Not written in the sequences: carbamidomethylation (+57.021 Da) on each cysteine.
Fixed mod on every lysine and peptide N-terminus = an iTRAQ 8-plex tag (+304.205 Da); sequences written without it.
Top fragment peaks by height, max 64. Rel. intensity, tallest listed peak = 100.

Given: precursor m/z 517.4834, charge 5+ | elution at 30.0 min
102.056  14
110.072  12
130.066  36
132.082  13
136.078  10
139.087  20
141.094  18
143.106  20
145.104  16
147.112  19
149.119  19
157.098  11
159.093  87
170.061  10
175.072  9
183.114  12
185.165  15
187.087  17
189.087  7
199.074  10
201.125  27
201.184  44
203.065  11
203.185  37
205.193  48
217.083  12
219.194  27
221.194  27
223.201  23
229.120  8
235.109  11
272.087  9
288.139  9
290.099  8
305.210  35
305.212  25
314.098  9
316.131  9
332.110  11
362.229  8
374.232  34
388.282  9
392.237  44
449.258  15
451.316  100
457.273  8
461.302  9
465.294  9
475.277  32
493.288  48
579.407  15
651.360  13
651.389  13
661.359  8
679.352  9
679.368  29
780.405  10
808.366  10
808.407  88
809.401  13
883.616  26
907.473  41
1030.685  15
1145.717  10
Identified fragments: 451.316 y1 | 808.407 b4 | 159.093 immonium W | 493.288 b2 | 392.237 b1 | 907.473 b5 | 305.210 intact tag | 475.277 b2-H2O | 679.368 b3 | 883.616 y2 | 1030.685 y3 | 102.056 immonium E | 651.360 a3 | 1145.717 y4 | 465.294 a2 | 272.087 int. SDS-H2O | 290.099 int. SDS | 661.359 b3-H2O
Hits:
1) STWEVISDSEDFKK 99%
Modifications: only the fixed ones
Elemental formula: C95[13C]21H183N26[15N]3O36
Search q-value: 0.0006
Protein: Calcium-activated chloride channel regulator 1 (CLCA1, A0ABI7YQI1)
Residues: 271-284
Protein's organism: Felis catus
Precursor neutral mass: 2582.381 Da
Order not fixed by the main ion series: I6-E10

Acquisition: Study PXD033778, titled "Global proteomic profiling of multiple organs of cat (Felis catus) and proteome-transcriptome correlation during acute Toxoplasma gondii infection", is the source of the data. The biological source of the sample is Felis catus. Conditions of this sample: time: 7 days post-infection. The proteins had been digested by trypsin. The spectra were recorded on TripleTOF 5600.